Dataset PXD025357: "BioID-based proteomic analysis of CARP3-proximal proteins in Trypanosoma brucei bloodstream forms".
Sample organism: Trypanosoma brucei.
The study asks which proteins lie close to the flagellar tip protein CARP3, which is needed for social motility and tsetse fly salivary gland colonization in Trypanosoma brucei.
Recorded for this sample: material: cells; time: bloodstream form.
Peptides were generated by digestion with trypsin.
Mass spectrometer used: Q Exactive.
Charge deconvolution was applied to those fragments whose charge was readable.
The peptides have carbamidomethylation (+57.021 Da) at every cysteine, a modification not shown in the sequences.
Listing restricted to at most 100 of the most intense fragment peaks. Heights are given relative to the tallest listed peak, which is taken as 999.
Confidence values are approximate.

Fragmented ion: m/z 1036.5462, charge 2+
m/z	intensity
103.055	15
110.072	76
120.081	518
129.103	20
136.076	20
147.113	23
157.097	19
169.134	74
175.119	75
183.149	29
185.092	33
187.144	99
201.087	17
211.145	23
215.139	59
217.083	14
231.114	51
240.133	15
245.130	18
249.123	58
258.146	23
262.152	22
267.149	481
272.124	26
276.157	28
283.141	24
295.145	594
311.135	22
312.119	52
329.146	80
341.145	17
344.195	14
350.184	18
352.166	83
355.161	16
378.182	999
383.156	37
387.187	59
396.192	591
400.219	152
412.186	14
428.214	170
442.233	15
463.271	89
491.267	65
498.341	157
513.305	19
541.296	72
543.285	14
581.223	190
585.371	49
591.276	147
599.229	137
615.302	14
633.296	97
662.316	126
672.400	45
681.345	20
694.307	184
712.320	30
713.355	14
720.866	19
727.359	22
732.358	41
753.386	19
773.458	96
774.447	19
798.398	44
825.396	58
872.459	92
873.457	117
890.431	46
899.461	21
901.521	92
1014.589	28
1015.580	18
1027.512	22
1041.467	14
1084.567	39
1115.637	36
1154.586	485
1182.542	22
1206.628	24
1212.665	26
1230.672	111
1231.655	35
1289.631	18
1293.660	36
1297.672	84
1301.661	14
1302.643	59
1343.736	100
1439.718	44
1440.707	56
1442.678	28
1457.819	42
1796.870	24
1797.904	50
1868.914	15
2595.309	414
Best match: QEAADTLLDTLQTSSPIIR (highly likely, 90%)
Modified residues: none
Chemical formula: C88H150N24O33
Error: -0.9 ppm
Share of listed intensity explained: 14%
Cleavages seen: 11 of 18
Protein match: 26S proteasome regulatory non-ATPase subunit (Tb03.5L5.730, Q580S3)
Organism: Trypanosoma brucei
Neutral mass: 2071.078 Da
Residues the ladder does not order: Q1-A3, A4-L7, P16-I18
Matched peaks:
m/z 498.341: y4
m/z 599.229: b6-NH3
m/z 1230.672: y11
m/z 1343.736: y12
m/z 773.458: y7
m/z 901.521: y8
m/z 329.146: b3
m/z 175.119: y1
m/z 825.396: b8-NH3
m/z 312.119: b3-NH3
m/z 585.371: y5
m/z 672.400: y6
m/z 383.156: b4-NH3
m/z 1115.637: y10
m/z 712.320: b7-NH3
m/z 1014.589: y9
m/z 1212.665: y11-H2O
m/z 311.135: b3-H2O
m/z 1041.467: b10-NH3